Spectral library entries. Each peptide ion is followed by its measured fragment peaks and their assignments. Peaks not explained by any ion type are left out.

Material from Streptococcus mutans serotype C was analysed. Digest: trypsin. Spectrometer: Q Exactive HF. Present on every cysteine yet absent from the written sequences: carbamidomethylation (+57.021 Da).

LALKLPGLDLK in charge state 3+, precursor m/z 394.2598
84.081 = 27 = imm(K-NH3)
86.097 = 100 = imm(L/I)
129.102 = 53 = y_1-H2O
130.086 = 9 = y_1-NH3
147.112 = 13 = y_1
155.081 = 3 = internal PG
157.133 = 27 = a_2
185.128 = 11 = b_2
242.185 = 13 = y_2-H2O
260.195 = 11 = y_2
355.270 = 3 = internal LKL
383.190 = 17 = internal PGLD
408.295 = 4 = b_4-H2O
426.307 = 9 = b_4
496.274 = 4 = internal PGLDL
545.324 = 3 = y_5
624.362 = 4 = y_6-H2O
642.380 = 40 = y_6
755.462 = 13 = y_7
Estimated probability: 0.99

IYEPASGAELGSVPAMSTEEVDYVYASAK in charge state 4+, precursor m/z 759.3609
218.148 = 9 = y_2
249.159 = 58 = a_2
277.154 = 58 = b_2
300.136 = 35 = internal PAM
305.181 = 39 = y_3
376.218 = 44 = y_4
387.167 = 12 = internal PAMS
406.195 = 17 = b_3
513.230 = 53 = internal PASGAE
539.280 = 72 = y_5
574.289 = 10 = b_5
638.349 = 51 = y_6
718.341 = 12 = b_7
789.378 = 17 = b_8
801.429 = 50 = y_7
880.918 = 25 = y_16^2+
916.443 = 100 = y_8
918.424 = 70 = b_9
1015.501 = 36 = y_9
1144.543 = 35 = y_10
1157.532 = 27 = b_12-H2O
1273.578 = 17 = y_11
1374.622 = 13 = y_12
1461.652 = 16 = y_13
Estimated probability: 0.99